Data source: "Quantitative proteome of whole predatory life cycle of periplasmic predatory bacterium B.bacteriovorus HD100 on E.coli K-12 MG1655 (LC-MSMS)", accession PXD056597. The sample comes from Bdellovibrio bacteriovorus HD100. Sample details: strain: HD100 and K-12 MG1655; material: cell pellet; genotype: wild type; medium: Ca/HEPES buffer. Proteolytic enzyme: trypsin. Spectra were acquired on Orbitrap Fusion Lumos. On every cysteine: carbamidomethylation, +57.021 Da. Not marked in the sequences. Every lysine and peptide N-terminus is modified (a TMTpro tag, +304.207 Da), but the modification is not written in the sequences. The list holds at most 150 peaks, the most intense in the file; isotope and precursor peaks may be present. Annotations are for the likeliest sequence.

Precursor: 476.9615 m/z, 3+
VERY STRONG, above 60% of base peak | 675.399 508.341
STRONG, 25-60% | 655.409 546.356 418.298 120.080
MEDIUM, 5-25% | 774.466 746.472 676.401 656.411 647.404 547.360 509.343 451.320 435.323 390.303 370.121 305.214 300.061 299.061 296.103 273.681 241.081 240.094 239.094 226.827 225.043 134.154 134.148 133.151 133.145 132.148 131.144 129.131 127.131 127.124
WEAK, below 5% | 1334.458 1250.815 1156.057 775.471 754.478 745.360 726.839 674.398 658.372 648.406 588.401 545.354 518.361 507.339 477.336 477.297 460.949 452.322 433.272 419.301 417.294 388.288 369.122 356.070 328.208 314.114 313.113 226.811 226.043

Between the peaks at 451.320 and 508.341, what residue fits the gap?
Peak-to-peak difference 57.021; matches glycine (G), residue mass 57.021.

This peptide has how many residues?
Length: 7 residues.

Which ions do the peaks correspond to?
immonium F = 120.080; reporter ion = 127.124; reporter ion = 127.131; reporter ion = 129.131; reporter ion = 131.144; reporter ion = 132.148; reporter ion = 133.145; reporter ion = 133.151; reporter ion = 134.148; reporter ion = 134.154; tag ion = 305.214; y(3)^2 = 328.208; a(1) = 390.303; b(1) = 418.298; b(1) M+1 = 419.301; y(1) = 451.320; y(1) M+1 = 452.322; y(2) = 508.341; y(2) M+1 = 509.343; a(2) = 518.361; b(2) = 546.356; b(2) M+1 = 547.360; a(3) = 647.404; a(3) M+1 = 648.406; y(3) = 655.409; y(3) M+1 = 656.411; b(3)-NH3 = 658.372; b(3) = 675.399; b(3) M+1 = 676.401; a(4) = 746.472; y(4) = 754.478; b(4) = 774.466; b(4) M+1 = 775.471

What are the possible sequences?
IQEVFGK (prob. 0.99)

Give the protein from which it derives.
Peptidase, M16 family (Bd1078, Q6MNZ4), residues 247 to 253.

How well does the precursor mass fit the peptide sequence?
Referenced to the computed m/z of 476.9617, the error is -0.5 ppm.

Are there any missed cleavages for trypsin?
None.